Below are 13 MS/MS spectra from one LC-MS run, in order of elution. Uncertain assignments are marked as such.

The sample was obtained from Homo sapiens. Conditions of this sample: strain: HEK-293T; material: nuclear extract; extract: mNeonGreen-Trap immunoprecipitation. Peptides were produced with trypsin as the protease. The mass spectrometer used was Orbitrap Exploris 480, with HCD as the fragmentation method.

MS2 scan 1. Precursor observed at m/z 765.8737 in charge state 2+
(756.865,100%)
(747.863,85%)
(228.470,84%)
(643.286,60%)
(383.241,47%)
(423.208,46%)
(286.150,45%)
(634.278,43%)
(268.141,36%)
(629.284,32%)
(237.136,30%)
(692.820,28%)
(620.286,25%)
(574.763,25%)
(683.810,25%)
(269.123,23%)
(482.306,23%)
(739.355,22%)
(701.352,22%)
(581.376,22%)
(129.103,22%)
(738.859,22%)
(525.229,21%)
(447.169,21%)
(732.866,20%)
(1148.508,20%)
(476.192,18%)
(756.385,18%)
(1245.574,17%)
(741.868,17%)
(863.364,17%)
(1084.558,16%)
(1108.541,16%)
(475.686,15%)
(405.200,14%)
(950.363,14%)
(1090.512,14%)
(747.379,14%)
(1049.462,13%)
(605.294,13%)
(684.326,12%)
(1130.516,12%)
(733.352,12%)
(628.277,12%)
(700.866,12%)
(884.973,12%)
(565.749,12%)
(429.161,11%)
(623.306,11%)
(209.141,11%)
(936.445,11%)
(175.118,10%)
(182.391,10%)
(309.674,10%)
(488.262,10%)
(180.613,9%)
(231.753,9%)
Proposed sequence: ERHPGSFDVVHVK + an aluminium ion in place of three protons (+23.958 Da) (site open) (0.90)
Explained peaks: y3 at 383.241; y4 at 482.306; y5 at 581.376; y10 at 1108.541; y11 at 1245.574; y11 2+ at 623.306; y12 2+ at 701.352; b2 at 286.150; b3 at 423.208; b8 at 950.363; b8 2+ at 475.686; b9 2+ at 525.229; b10 at 1148.508; b10 2+ at 574.763; b11 2+ at 643.286; b12 2+ at 692.820; y1-H2O at 129.103; y8-H2O at 936.445; y10-H2O at 1090.512; b2-H2O at 268.141; b2-NH3 at 269.123; b3-H2O at 405.200; b10-H2O at 1130.516; b10-H2O 2+ at 565.749; b11-H2O 2+ at 634.278; b12-H2O 2+ at 683.810; precursor-H2O 2+ at 756.865; int. VH-CO at 209.141; int. VH at 237.136

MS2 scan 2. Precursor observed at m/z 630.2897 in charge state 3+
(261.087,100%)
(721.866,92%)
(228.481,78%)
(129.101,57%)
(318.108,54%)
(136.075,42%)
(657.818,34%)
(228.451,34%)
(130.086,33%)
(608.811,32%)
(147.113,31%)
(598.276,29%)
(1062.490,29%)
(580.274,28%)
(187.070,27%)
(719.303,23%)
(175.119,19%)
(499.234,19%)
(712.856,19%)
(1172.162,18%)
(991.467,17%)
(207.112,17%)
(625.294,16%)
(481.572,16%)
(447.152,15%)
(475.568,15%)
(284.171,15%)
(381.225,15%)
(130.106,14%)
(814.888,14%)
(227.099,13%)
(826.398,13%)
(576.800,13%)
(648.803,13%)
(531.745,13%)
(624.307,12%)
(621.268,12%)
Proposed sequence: YN[Ammonia-loss]GEPEHIERNDAPHK (0.75)
Explained peaks: y1 at 147.113; y2 at 284.171; y3 at 381.225; y10 2+ at 608.811; y12 2+ at 721.866; y14 2+ at 814.888; b2 at 261.087; b3 at 318.108; b4 at 447.152; b12 2+ at 719.303; y1-H2O at 129.101; y1-NH3 at 130.086; y12-H2O 2+ at 712.856; int. GE at 187.070; imm Y at 136.075; y1-H2O isotope at 130.106

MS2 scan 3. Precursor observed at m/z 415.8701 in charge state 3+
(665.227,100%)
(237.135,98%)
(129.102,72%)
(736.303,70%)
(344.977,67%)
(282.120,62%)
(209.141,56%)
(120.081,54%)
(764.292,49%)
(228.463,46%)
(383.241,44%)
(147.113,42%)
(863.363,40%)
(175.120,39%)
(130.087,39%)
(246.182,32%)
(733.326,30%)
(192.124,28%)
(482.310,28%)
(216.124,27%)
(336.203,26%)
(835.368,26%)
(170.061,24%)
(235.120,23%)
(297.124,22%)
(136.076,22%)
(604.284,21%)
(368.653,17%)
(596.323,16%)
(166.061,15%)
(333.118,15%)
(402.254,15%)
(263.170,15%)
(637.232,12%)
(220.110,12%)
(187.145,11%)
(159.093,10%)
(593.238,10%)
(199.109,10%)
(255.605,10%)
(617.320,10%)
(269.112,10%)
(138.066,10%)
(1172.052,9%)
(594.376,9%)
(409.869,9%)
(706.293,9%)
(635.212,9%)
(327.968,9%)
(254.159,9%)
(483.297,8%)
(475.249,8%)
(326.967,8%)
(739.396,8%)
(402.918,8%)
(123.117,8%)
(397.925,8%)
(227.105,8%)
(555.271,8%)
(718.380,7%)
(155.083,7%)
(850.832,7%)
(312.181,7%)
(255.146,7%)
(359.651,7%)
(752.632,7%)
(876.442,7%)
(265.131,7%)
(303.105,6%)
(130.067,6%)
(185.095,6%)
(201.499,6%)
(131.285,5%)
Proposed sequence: HPGSFDVVHVK with an aluminium ion in place of three protons (+23.958 Da) (unlocalised) (0.90)
Explained peaks: y1 at 147.113; y2 at 246.182; y3 at 383.241; y3 2+ at 192.124; y4 at 482.310; b2 at 235.120; b6 at 665.227; b6 2+ at 333.118; b7 at 764.292; b8 at 863.363; y1-H2O at 129.102; y1-NH3 at 130.087; a6 at 637.232; a7 at 736.303; a8 at 835.368; precursor-H2O 3+ at 409.869; int. VVH at 336.203; imm F at 120.081

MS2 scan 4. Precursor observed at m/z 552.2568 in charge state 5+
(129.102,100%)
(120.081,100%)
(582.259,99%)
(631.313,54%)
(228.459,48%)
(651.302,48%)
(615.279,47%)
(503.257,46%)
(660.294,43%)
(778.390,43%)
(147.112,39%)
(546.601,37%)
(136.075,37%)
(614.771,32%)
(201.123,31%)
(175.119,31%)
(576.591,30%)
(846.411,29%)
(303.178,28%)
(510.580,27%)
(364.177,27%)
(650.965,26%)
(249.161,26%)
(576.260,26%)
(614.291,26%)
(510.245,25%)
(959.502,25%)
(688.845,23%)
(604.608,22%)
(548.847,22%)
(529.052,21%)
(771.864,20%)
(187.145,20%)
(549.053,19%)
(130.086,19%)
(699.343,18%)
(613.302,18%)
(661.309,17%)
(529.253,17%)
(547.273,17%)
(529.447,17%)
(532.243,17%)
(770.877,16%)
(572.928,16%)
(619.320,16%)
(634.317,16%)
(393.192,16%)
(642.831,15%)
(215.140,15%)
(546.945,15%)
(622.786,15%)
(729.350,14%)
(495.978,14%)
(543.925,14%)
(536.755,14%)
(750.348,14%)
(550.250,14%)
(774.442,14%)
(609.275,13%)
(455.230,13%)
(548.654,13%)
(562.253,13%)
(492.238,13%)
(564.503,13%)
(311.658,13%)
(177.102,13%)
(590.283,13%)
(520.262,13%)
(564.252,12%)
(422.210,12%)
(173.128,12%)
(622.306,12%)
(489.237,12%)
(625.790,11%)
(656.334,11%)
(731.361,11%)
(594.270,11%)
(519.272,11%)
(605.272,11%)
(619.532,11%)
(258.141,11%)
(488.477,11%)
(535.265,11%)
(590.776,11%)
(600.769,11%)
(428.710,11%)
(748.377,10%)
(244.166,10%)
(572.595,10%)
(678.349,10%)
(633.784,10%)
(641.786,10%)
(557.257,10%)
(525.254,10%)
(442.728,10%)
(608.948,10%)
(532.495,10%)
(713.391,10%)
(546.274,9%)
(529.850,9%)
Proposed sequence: DSRRPDEGWEARDSSPHFQAEQR picked at isotope +1 (0.99)
Explained peaks: y1 at 175.119; y2 at 303.178; y4 at 503.257; y5 at 631.313; y6 at 778.390; y11 2+ at 651.302; y12 2+ at 729.350; y13 3+ at 510.245; y15 3+ at 615.279; y22 5+ at 529.052; b4 2+ at 258.141; b6 2+ at 364.177; b9 2+ at 550.250; b10 2+ at 614.771; b15 3+ at 582.259; b17 3+ at 660.294; y5-H2O at 613.302; y5-NH3 at 614.291; b11-NH3 2+ at 641.786; precursor-NH3 5+ at 548.654; imm F at 120.081; y13 3+ isotope at 510.580; y22 5+ isotope at 529.253

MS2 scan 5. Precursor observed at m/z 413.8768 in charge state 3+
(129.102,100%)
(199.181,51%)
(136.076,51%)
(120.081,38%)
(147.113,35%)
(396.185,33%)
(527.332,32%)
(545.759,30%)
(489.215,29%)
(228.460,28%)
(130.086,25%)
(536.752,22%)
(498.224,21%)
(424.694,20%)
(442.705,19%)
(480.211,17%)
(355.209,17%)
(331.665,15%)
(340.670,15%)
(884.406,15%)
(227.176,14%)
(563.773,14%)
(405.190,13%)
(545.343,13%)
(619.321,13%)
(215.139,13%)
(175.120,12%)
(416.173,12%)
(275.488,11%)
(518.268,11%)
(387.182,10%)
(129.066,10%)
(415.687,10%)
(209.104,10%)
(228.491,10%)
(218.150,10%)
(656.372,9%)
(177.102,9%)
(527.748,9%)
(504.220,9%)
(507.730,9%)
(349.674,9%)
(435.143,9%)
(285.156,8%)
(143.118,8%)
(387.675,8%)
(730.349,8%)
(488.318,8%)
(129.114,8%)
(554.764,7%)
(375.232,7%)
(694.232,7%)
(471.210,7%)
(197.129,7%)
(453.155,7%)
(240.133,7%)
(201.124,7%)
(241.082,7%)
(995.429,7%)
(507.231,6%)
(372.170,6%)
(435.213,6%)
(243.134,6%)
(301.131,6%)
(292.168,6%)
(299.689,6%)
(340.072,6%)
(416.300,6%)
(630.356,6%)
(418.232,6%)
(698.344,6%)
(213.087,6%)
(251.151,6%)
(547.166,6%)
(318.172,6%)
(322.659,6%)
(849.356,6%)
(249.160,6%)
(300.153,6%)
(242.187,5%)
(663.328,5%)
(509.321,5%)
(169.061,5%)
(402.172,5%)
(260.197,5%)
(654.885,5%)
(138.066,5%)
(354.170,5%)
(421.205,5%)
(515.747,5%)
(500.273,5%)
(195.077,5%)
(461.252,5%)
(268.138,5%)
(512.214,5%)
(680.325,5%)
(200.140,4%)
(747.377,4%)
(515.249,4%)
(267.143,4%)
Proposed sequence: LLEGEEERLK, carrying an aluminium ion in place of three protons (+23.958 Da) at an undetermined site (0.90)
Explained peaks: y1 at 147.113; y2 at 260.197; y3 at 416.300; y4 at 545.343; y5 at 698.344; y5 2+ at 349.674; y7 at 884.406; y7 2+ at 442.705; y8 2+ at 507.231; y9 2+ at 563.773; b2 at 227.176; y1-H2O at 129.102; y1-NH3 at 130.086; y2-H2O at 242.187; y3-NH3 2+ at 200.140; y4-H2O at 527.332; y5-H2O at 680.325; y5-H2O 2+ at 340.670; y6-H2O 2+ at 405.190; y8-H2O at 995.429; y8-H2O 2+ at 498.224; y9-H2O 2+ at 554.764; a2 at 199.181; int. GEE[Cation:Al] at 340.072; imm R at 129.114

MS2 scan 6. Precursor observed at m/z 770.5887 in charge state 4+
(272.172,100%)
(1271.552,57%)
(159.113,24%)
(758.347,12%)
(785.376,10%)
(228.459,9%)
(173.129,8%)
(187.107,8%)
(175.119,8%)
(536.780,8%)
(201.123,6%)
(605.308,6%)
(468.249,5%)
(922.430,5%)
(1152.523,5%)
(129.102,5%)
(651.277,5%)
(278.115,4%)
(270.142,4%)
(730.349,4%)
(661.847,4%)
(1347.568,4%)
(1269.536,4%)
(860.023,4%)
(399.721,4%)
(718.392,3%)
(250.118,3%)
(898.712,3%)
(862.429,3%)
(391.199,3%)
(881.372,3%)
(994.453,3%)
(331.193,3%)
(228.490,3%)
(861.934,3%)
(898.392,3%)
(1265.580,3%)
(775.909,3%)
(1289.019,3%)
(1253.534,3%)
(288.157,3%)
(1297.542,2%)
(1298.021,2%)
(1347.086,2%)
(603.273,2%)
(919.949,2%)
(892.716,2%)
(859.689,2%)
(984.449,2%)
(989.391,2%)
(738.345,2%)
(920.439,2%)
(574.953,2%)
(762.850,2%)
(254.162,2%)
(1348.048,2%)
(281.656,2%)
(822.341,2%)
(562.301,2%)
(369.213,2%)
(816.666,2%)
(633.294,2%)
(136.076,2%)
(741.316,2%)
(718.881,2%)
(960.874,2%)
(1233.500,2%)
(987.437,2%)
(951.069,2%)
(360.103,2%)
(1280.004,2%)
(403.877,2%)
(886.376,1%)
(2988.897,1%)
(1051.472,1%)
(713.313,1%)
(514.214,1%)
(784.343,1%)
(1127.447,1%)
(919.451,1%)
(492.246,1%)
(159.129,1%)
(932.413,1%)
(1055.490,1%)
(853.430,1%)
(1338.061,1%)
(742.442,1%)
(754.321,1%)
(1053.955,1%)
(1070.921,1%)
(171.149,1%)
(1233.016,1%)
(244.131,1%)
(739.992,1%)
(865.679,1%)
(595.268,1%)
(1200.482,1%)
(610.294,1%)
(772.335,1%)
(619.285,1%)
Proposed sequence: SVTVVEDDEDEDGDDLLHHHHVSGSRR and an aluminium ion in place of three protons (+23.958 Da), position not fixed by the fragments (0.90)
Explained peaks: y1 at 175.119; y5 at 562.301; y5 2+ at 281.656; y6 2+ at 331.193; y7 2+ at 399.721; y8 2+ at 468.249; y9 2+ at 536.780; y10 2+ at 605.308; y10 3+ at 403.877; y11 2+ at 661.847; y12 2+ at 718.392; y13 2+ at 775.909; y15 2+ at 861.934; y15 3+ at 574.953; y16 2+ at 919.451; y21 2+ at 1233.016; y21 3+ at 822.341; y22 2+ at 1297.542; y23 2+ at 1347.086; y23 3+ at 898.392; b2 at 187.107; b3 at 288.157; b7 at 730.349; y15-NH3 2+ at 853.430; y22-NH3 2+ at 1289.019; y23-H2O 2+ at 1338.061; b3-H2O at 270.142; b4-H2O at 369.213; a2 at 159.113; int. VSG at 244.131; int. DED at 360.103; y15 2+ isotope at 862.429; y16 2+ isotope at 919.949

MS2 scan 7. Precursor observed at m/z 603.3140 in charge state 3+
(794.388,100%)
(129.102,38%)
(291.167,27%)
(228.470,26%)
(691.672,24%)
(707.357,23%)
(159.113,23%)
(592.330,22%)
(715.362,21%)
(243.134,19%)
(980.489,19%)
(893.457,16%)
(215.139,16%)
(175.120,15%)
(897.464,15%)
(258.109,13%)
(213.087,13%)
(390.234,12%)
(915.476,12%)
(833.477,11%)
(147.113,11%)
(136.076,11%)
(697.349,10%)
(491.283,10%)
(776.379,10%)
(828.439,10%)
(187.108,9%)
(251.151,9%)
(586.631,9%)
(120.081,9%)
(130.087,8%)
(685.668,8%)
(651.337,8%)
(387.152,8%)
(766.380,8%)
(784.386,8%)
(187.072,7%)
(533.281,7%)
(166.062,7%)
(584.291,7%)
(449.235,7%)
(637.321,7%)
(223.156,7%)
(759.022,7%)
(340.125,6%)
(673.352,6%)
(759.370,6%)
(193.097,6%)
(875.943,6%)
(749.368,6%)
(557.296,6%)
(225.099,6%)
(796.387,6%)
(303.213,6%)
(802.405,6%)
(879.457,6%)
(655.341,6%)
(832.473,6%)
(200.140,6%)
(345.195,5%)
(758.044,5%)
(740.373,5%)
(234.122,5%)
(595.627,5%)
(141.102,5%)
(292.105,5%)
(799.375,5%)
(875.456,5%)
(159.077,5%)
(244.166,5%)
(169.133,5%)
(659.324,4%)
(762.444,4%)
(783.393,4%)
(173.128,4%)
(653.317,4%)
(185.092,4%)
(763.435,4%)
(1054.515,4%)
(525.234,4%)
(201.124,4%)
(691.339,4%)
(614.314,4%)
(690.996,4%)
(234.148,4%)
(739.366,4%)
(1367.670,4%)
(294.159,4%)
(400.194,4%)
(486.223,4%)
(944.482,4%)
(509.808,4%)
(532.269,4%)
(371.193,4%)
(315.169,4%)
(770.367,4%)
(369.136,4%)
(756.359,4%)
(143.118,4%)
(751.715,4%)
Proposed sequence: IEAKN[Deamidated]GTLSVSDTTVGSK (0.95)
Explained peaks: y1 at 147.113; y2 at 234.148; y3 at 291.167; y4 at 390.234; y5 at 491.283; y6 at 592.330; y7 at 707.357; y8 at 794.388; y9 at 893.457; y10 at 980.489; b2 at 243.134; b5 at 557.296; b6 at 614.314; b7 at 715.362; b8 at 828.439; b9 at 915.476; b13 2+ at 659.324; y1-H2O at 129.102; y1-NH3 at 130.087; y4-NH3 2+ at 187.108; y8-H2O at 776.379; y15-NH3 2+ at 739.366; b7-H2O at 697.349; b9-H2O at 897.464; b9-H2O 2+ at 449.235; a2 at 215.139; int. GT at 159.077; int. LS-CO at 173.128; int. AK at 200.140; int. LS at 201.124; int. AKN[Deamidated] at 315.169

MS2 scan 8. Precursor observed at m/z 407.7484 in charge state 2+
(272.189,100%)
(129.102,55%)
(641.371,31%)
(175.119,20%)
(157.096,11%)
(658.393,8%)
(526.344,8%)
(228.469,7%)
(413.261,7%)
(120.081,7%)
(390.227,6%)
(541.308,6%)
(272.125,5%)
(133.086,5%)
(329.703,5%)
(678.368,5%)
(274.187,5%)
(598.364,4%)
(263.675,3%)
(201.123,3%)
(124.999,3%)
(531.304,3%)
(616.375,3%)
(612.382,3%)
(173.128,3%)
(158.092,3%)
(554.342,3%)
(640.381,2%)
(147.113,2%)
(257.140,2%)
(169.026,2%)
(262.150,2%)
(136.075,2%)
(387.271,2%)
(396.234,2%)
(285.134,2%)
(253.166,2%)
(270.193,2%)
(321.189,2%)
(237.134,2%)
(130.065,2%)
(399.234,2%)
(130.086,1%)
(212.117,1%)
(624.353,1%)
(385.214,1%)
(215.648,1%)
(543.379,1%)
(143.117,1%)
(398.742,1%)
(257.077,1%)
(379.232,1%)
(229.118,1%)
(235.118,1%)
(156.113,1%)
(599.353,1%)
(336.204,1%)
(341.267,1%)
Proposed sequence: GVDIRVR (0.98)
Explained peaks: y1 at 175.119; y2 at 274.187; y4 at 543.379; y4 2+ at 272.189; y5 at 658.393; y5 2+ at 329.703; y6 2+ at 379.232; b2 at 157.096; b3 at 272.125; b4 at 385.214; b5 at 541.308; b6 at 640.381; y1-NH3 at 158.092; y3-NH3 at 413.261; y4-NH3 at 526.344; y4-NH3 2+ at 263.675; y5-NH3 at 641.371; y5-NH3 2+ at 321.189; b5-H2O 2+ at 262.150; a2 at 129.102; a6 at 612.382; precursor-H2O 2+ at 398.742; precursor-NH3 2+ at 399.234; int. DI-CO at 201.123; int. DI at 229.118; int. IR at 270.193

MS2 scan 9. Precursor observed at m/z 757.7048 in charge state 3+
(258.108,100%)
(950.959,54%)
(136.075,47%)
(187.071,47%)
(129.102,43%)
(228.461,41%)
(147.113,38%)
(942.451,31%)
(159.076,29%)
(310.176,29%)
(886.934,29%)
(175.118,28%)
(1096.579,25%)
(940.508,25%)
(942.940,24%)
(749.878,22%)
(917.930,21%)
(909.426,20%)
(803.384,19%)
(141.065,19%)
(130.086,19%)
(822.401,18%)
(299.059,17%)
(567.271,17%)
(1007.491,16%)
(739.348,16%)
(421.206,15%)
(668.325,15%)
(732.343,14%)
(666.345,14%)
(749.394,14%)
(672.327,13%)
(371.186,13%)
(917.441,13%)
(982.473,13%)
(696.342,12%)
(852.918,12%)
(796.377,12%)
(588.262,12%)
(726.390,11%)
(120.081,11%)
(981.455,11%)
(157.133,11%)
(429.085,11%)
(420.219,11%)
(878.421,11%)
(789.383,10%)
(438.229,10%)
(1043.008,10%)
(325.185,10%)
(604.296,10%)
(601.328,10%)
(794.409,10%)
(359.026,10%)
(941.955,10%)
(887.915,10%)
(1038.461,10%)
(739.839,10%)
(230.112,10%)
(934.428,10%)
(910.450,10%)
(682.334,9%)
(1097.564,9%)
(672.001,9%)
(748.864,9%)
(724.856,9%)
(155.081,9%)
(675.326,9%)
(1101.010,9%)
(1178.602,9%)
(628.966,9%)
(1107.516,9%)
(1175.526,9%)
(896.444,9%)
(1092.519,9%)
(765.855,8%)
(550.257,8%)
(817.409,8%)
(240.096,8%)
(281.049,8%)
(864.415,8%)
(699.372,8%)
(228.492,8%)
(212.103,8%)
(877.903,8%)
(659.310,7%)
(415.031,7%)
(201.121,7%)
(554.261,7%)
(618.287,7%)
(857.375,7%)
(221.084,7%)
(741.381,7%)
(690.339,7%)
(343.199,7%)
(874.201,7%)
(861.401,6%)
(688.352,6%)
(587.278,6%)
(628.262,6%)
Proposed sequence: ADALQELRAQHEDQVEQYK (0.99)
Explained peaks: y1 at 147.113; y2 at 310.176; y3 at 438.229; y4 at 567.271; y5 at 666.345; y6 at 794.409; y7 at 909.426; y8 at 1038.461; y9 at 1175.526; y9 2+ at 588.262; y12 2+ at 765.855; y13 2+ at 822.401; y14 2+ at 886.934; y15 2+ at 950.959; y16 2+ at 1007.491; y16 3+ at 672.001; y17 2+ at 1043.008; b2 at 187.071; b3 at 258.108; b4 at 371.186; b7 at 741.381; b10 at 1096.579; b13 2+ at 739.348; b14 2+ at 803.384; b15 2+ at 852.918; b16 2+ at 917.441; b17 2+ at 981.455; y1-H2O at 129.102; y1-NH3 at 130.086; y3-NH3 at 421.206; y4-NH3 at 550.257; y14-NH3 2+ at 878.421; y15-H2O 2+ at 941.955; y15-NH3 2+ at 942.451; b3-H2O at 240.096; a2 at 159.076; a3 at 230.112; a4 at 343.199; imm Y at 136.075

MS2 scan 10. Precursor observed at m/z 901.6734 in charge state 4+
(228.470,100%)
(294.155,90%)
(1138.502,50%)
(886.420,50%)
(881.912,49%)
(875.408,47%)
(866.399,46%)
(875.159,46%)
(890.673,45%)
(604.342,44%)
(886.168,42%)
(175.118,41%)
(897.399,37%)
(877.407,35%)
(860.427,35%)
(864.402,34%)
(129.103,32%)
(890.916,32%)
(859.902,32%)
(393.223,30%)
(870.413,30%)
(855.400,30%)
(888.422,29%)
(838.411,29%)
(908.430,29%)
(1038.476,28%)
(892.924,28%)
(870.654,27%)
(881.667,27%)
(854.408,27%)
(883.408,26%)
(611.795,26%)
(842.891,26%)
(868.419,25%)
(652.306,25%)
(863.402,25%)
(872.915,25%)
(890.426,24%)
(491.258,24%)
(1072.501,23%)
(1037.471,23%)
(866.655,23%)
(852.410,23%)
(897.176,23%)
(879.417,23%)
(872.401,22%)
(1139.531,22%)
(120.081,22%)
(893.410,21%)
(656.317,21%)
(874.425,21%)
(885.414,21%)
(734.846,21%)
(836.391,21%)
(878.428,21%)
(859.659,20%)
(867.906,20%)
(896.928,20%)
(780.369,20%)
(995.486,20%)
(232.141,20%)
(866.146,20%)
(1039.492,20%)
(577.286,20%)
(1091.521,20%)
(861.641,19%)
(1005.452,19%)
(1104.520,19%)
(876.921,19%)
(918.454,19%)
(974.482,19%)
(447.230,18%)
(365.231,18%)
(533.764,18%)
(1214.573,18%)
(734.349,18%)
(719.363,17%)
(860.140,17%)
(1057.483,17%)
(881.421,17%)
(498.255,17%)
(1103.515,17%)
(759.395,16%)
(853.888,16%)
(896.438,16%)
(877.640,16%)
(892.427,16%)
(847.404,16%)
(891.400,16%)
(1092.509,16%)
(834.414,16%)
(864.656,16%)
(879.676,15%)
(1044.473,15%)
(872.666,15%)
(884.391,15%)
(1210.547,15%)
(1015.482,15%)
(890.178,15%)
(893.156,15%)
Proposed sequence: unidentified

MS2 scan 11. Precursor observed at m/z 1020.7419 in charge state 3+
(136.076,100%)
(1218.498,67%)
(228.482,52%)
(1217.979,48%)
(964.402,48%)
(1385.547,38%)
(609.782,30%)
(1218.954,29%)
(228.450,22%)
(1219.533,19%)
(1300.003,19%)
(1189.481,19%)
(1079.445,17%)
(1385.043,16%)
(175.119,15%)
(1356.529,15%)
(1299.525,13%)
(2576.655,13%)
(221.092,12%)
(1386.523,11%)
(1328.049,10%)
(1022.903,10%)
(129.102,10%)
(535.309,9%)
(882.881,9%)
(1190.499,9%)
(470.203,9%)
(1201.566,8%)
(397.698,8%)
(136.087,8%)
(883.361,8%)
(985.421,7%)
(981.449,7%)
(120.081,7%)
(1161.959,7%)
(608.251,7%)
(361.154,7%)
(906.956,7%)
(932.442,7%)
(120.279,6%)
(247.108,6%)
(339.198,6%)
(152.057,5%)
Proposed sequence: GAYGGGYGGYDDYN[Ammonia-loss]GYNDGYGFGSDRFGR (0.20); alternatively GAYGGGYGGYDDYNGYN[Ammonia-loss]DGYGFGSDRFGR (0.20)
Explained peaks for the first candidate: y1 at 175.119; y4 at 535.309; y7 2+ at 397.698; y11 2+ at 609.782; y16 2+ at 882.881; y17 2+ at 964.402; y19 2+ at 1079.445; y21 2+ at 1189.481; y22 2+ at 1217.979; y23 2+ at 1299.525; y24 2+ at 1328.049; y25 2+ at 1356.529; y26 2+ at 1385.043; y9-NH3 at 981.449; b7-H2O at 608.251; int. YG at 221.092; imm F at 120.081; imm Y at 136.076; y26 2+ isotope at 1385.547

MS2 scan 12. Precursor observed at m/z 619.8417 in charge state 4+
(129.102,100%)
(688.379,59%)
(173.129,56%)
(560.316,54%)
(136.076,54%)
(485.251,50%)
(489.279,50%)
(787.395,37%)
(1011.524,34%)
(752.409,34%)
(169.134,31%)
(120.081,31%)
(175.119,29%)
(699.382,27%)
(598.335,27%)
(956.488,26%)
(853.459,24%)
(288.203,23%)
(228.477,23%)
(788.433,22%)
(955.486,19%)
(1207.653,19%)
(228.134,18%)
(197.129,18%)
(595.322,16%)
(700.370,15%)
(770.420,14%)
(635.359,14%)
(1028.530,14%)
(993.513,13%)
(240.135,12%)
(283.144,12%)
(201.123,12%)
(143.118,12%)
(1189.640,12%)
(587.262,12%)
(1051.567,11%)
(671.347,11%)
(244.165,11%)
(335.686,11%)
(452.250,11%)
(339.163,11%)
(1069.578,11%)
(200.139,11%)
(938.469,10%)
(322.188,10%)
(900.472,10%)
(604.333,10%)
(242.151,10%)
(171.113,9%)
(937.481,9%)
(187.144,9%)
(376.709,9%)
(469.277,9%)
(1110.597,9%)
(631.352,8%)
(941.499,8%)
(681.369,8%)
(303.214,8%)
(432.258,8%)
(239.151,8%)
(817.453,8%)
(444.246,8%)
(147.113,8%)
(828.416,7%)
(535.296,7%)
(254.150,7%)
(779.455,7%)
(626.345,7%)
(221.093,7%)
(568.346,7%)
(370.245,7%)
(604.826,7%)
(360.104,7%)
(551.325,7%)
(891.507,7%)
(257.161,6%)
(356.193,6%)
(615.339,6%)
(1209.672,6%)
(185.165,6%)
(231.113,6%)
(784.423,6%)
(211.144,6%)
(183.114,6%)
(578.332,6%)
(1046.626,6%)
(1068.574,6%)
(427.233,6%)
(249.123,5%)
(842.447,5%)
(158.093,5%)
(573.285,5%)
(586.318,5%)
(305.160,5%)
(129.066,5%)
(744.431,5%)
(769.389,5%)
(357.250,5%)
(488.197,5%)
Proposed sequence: no peptide assigned

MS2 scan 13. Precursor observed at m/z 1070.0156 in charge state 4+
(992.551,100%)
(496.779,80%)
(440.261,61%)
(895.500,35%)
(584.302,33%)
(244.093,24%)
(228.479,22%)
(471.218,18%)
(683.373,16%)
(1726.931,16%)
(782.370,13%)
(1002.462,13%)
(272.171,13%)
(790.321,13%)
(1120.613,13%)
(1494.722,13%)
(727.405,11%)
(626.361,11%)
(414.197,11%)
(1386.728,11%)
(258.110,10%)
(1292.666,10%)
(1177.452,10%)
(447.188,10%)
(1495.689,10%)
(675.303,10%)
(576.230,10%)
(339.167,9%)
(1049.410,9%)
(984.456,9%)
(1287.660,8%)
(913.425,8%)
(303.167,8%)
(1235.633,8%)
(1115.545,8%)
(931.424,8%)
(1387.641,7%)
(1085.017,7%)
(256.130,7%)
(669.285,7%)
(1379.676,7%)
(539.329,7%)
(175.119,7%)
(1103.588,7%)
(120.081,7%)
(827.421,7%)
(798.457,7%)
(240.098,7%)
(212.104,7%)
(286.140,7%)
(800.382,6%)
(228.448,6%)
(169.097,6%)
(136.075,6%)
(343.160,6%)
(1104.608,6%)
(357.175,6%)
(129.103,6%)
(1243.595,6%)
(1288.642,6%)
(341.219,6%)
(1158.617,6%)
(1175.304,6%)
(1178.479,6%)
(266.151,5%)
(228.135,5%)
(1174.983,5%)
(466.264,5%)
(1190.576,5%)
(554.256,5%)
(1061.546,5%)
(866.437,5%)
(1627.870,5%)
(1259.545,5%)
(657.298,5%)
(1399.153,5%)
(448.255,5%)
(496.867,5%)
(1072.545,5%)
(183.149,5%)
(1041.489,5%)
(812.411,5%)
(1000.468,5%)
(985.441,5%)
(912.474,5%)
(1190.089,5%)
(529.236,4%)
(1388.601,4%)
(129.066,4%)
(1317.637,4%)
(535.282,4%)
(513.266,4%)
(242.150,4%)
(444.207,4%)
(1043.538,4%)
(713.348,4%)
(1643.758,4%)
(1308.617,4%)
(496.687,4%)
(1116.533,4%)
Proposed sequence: EQVSQDLMALQGTQNPASPLPSFDEVDSGDQPPATSVPAPR (0.90)
Explained peaks: y1 at 175.119; y2 at 272.171; y4 at 440.261; y5 at 539.329; y6 at 626.361; y7 at 727.405; y8 at 798.457; y9 at 895.500; y9 2+ at 448.255; y10 at 992.551; y10 2+ at 496.779; y11 at 1120.613; y12 at 1235.633; y13 at 1292.666; y14 at 1379.676; y15 at 1494.722; y21 2+ at 1085.017; y23 2+ at 1190.089; y26 2+ at 1317.637; b2 at 258.110; b3 at 357.175; b4 at 444.207; b7 at 800.382; b8 at 931.424; b9 at 1002.462; b10 at 1115.545; b11 at 1243.595; b15 at 1643.758; y11-NH3 at 1103.588; y26-H2O 2+ at 1308.617; b2-H2O at 240.098; b3-H2O at 339.167; b5-H2O at 554.256; b6-H2O at 669.285; b7-H2O at 782.370; b8-H2O at 913.425; b9-H2O at 984.456; b9-NH3 at 985.441; int. PA at 169.097; int. NP at 212.104; int. QV at 228.135; int. LQ at 242.150; int. QD at 244.093; int. PAS at 256.130; int. PPA at 266.151; int. PSFD at 447.188; int. PASPL at 466.264; int. PSFDE at 576.230; int. PSFDEV at 675.303; imm F at 120.081